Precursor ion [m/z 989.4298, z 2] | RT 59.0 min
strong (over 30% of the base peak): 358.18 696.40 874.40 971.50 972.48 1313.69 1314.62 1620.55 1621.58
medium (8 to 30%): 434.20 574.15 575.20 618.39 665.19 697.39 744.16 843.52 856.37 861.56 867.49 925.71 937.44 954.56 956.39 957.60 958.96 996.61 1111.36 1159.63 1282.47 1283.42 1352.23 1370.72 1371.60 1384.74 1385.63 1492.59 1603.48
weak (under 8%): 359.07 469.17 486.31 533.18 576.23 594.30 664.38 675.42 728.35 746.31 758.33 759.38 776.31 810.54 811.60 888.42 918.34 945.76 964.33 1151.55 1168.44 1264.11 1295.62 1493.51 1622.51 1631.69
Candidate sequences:
1) [+57.0215]-C[+57.0215]ESC[+57.0215]APGYEGNPIQPGGK 0.75
Measured neutral mass: 1976.845 Da
Peaks accounted for: y(13) = 1313.69, b(14) = 1620.55, y(4) = 358.18, y(7) = 696.40, y(13) 13C = 1314.62, b(14) 13C = 1621.58, b(11) = 1282.47, b(5) = 665.19, b(11) 13C = 1283.42, b(13) = 1492.59, y(9) = 867.49, y(7) 13C = 697.39, y(14) = 1384.74, b(9) = 1111.36, y(14) 13C = 1385.63, b(3) or y(9)++ = 434.20, y(11) = 1159.63, b(6)-H2O = 744.16, y(10) = 996.61, b(13) 13C = 1493.51, y(16) = 1631.69, y(4) 13C = 359.07, b(10) = 1168.44, y(5) = 486.31, y(5)-NH3 = 469.17, b(8)-H2O = 964.33, y(13)-H2O = 1295.62, b(4) = 594.30, y(8) = 810.54

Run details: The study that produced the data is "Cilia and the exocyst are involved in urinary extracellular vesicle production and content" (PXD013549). The biological material was derived from Canis lupus familiaris. Conditions of this sample: strain: MDCK; material: extracellular vesicles from conditioned medium; medium: MEM with 5% exosome-depleted FBS; extract: ultracentrifugation pellet, tryptic digest. Proteins were proteolysed with trypsin. Spectrometer: LTQ Orbitrap Elite. Fragment masses are of low resolution, good to about 0.5 m/z.